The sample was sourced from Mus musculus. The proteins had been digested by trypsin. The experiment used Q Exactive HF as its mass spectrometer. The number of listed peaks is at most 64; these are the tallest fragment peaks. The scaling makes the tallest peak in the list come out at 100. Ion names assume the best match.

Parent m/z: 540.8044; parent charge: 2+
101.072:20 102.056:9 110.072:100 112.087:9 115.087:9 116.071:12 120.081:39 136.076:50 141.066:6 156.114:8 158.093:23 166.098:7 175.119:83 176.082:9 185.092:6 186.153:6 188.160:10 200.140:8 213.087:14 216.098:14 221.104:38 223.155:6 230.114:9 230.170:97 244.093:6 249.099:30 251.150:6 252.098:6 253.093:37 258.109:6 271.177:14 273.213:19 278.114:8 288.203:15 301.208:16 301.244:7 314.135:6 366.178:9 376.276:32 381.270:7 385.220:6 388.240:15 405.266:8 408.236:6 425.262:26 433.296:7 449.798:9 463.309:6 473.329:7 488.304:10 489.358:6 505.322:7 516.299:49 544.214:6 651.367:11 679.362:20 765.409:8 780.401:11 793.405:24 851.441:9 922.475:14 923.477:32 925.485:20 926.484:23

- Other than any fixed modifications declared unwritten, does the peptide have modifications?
  Yes (a TMT 6/10/11-plex tag on the N-terminus).

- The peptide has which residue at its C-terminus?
  Arginine, i.e. R.

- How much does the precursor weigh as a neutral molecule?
  It comes to 1079.594 Da, via (m/z − 1.00728) × 2.

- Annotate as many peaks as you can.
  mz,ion
230.170,cleaved tag
175.119,y1
136.076,imm Y
516.299,b3
793.405,b5
158.093,y1-NH3
101.072,imm Q
679.362,b4
273.213,a1
301.208,b1
388.240,b2
288.203,y2
271.177,y2-NH3
651.367,a4
780.401,y6
488.304,a3
112.087,imm R-NH3
765.409,a5
385.220,y3-NH3

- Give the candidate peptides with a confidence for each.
  [TMT6plex]-ASQYNIR
P(correct): 99%

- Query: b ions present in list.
  b1, b2, b3, b4 and b5.

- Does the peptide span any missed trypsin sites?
  It has none.